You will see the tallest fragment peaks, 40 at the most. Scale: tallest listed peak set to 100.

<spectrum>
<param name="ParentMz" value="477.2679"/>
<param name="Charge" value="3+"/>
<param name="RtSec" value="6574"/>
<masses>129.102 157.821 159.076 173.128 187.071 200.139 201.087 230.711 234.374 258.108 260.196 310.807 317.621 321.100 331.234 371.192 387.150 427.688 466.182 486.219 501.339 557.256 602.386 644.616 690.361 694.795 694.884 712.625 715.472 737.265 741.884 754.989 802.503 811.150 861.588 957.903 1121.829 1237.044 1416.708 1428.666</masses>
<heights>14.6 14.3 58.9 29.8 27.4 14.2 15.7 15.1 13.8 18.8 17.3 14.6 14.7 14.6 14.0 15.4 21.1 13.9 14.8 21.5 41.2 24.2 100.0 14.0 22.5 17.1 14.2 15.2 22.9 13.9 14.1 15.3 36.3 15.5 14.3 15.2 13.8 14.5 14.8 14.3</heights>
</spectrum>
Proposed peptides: {"DAAEVAASLTGLALK": "firm, 99%"}
Calculated mass: 1428.7824 Da
Error: -0.4 ppm
Backbone bonds with an ion: 11 of 14
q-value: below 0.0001
Source protein: protein-serine/threonine phosphatase (CHLRE_04g218150v5, A0A2K3DU16)
Location: 376-390
Organism: Chlamydomonas reinhardtii
Order taken from the database: D1-A2, G11-L12, L14-K15
Annotation: 260.20 y2+; 331.23 y3+; 501.34 y5+; 602.39 y6+; 715.47 y7+; 802.50 y8+; 187.07 b2+; 258.11 b3+; 387.15 b4+; 486.22 b5+; 557.26 b6+; 129.10 y1-H2O+; 159.08 a2+; 201.09 AE internal; 371.19 AAEV internal

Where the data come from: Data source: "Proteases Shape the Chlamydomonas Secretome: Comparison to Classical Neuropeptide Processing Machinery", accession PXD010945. The sample was taken from Chlamydomonas reinhardtii. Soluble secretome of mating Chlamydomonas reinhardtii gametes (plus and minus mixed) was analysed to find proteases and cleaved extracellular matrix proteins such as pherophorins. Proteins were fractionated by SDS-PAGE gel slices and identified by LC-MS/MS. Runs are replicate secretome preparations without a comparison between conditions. The sample: material: soluble secretome of mating gametes; extract: SDS-PAGE gel slice, tryptic digest. The digestion used trypsin. The instrument in this experiment was Orbitrap Fusion.